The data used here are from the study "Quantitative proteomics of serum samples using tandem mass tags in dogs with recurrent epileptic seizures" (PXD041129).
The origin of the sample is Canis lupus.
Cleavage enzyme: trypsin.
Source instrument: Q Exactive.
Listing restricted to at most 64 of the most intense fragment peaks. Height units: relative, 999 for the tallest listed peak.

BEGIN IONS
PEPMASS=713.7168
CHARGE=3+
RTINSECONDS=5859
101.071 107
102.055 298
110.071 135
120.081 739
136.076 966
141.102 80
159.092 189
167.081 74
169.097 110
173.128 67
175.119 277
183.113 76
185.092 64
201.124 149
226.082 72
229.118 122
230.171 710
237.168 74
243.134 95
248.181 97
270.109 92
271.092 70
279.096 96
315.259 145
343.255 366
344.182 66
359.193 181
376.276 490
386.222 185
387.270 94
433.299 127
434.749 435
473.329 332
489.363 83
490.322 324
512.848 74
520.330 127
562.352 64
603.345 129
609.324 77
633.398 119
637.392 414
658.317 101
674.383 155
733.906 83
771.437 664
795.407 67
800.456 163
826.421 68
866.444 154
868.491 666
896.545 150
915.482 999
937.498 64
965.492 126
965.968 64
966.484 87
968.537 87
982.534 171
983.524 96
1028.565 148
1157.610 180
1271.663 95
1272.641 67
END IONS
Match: (+229.16)-IFFYDLENPPASEVIR (0.99)
Monoisotopic mass: 2138.1251 Da
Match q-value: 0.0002
Source protein: Paraoxonase (PON1, A0A8P0S812)
Species: Canis lupus
Measured neutral mass: 2138.129 Da
Residues whose order the peaks leave open: S12-E13, V14-I15
Fragment ions: 102.06 [Imm-E], 120.08 [Imm-F], 136.08 [Imm-Y], 141.10 [int(PA-CO)], 169.10 [int(PA)], 175.12 [y1], 201.12 [int(DL-CO)], 229.12 [int(DL)], 230.17 [cleaved tag], 243.13 [int(LE)], 279.10 [int(YD)], 315.26 [a1], 343.26 [b1], 386.22 [y7++], 387.27 [y3], 434.75 [y8++], 490.32 [b2], 603.35 [y5], 637.39 [b3], 674.38 [y6], 771.44 [y7], 800.46 [b4], 868.49 [y8], 915.48 [b5], 982.53 [y9], 1028.57 [b6], 1157.61 [b7], 1271.66 [b8]